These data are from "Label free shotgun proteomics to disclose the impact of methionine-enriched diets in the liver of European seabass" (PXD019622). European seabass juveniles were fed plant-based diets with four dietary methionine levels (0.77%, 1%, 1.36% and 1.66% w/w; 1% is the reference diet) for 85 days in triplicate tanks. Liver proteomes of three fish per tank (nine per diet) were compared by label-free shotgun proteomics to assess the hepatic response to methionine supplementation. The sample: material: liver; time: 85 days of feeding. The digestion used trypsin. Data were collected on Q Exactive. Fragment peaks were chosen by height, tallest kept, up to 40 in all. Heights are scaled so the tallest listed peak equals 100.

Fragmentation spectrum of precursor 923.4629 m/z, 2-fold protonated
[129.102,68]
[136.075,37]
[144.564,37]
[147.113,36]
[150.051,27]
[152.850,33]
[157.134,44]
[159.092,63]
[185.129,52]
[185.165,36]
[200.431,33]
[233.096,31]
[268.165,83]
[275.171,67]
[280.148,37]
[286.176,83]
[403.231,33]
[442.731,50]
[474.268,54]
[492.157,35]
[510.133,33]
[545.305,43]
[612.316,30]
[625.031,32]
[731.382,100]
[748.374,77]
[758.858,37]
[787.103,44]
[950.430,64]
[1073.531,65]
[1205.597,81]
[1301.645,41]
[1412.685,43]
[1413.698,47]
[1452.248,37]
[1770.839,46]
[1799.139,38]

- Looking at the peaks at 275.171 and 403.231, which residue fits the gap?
  Here the gap is 128.060, a match for glutamine (Q) with its residue mass of 128.059.

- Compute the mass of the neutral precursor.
  1844.911 Da, i.e. (m/z − 1.00728) × 2.

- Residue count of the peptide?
  It has 17 residues.

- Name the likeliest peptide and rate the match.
  1. ALTMQDLDNIWAAQAGK - 0.99

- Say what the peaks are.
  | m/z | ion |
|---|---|
| 147.113 | y1 |
| 275.171 | y3 |
| 403.231 | y4 |
| 474.268 | y5 |
| 545.305 | y6 |
| 731.382 | y7 |
| 1073.531 | y10 |
| 185.129 | b2 |
| 286.176 | b3 |
| 129.102 | y1-H2O |
| 1412.685 | y13-NH3 |
| 268.165 | b3-H2O |
| 157.134 | a2 |
| 233.096 | internal TM |
| 159.092 | imm. W |
| 1413.698 | y13-NH3 M+1 |

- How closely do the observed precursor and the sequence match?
  The theoretical m/z is 923.4618, which gives an error of +1.2 ppm.

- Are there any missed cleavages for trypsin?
  None present.